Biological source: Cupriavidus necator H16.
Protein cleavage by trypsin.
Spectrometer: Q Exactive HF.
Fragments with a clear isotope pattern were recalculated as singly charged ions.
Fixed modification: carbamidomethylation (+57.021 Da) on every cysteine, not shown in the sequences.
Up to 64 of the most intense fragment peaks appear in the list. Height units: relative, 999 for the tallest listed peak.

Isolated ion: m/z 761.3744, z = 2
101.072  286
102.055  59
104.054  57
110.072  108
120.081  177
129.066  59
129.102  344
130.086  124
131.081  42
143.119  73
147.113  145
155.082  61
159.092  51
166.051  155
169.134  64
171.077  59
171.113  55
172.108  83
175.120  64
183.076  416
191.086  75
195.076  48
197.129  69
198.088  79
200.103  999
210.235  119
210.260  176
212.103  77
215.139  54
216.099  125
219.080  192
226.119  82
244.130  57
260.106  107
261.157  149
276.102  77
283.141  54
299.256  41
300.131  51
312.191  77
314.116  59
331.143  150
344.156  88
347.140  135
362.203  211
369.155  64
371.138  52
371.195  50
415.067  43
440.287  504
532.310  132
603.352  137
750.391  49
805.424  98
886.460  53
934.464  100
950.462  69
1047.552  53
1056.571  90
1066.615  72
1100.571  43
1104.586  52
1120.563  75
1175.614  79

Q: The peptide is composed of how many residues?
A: Length: 15 residues.

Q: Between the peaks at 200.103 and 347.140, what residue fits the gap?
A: It works out to 147.037, which fits methionine (M) with oxidation (residue mass 147.035).

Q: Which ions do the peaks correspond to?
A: 147.113 (y1 +K), 261.157 (y2 +N), 362.203 (y3 +T), 532.310 (y5 +GL), 603.352 (y6 +A), 805.424 (y8 +AM), 934.464 (y9 +E), 1047.552 (y10 +L), 1104.586 (y11 +G), 1175.614 (y12 +A), 200.103 (b2 +AQ), 347.140 (b3 +M(ox)), 129.102 (y1-H2O), 130.086 (y1-NH3), 244.130 (y2-NH3), 183.076 (b2-NH3), 283.141 (b3-CH4SO), 172.108 (a2), 260.106 (int(MAG)), 276.102 (int(M(ox)AG)), 331.143 (int(AMAG)), 371.195 (int(AGLE)), 101.072 (imm. Q), 102.055 (imm. E), 104.054 (imm. M)

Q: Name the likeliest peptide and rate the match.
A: AQM(ox)AGLEAMAGLTNK
P(correct): 99%

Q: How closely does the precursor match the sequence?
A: Error in ppm: +1.0 (calculated m/z 761.3736).

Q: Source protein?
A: Phasin (phaP2, Q7WXD2), residues 12 to 26.

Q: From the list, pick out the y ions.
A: y1, y2, y3, y5, y6, y8, y9, y10, y11 and y12.

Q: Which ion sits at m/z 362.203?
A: Ion y3 is the peak at m/z 362.203: the last 3 residues (TNK), charge 1+.